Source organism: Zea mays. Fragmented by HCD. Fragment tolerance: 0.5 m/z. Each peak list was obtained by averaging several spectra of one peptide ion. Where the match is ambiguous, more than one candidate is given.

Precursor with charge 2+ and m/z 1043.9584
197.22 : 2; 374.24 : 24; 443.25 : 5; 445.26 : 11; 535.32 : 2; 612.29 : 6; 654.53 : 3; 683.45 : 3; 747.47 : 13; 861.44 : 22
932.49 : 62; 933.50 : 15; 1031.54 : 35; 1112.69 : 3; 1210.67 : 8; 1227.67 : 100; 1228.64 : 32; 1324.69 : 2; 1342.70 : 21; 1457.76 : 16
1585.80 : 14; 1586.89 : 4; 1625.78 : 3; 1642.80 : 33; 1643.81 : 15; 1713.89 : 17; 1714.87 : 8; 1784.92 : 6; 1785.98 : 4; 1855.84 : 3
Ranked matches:
#1 C[+57.0215]AAAAGGADDPVVANNVRDED | almost certain
Modified residues: carbamidomethylation on C1
Stretches of unproven order: C1-A2, G7-A8, P11-V12, N16-D21
Matched peaks: y6 = 747.47 | y7 = 861.44 | y8 = 932.49 | y9 = 1031.54 | y11 = 1227.67 | y12 = 1342.70 | y13 = 1457.76 | y15 = 1585.80 | y16 = 1642.80 | y17 = 1713.89 | y18 = 1784.92 | y19 = 1855.84 | b4 = 374.24 | b5 = 445.26 | y10-H2O = 1112.69 | y11-NH3 = 1210.67 | y12-H2O = 1324.69 | y16-NH3 = 1625.78 | b8-H2O = 612.29 | y8 iso1 = 933.50 | y11 iso1 = 1228.64 | y15 iso1 = 1586.89 | y16 iso1 = 1643.81 | y17 iso1 = 1714.87 | y18 iso1 = 1785.98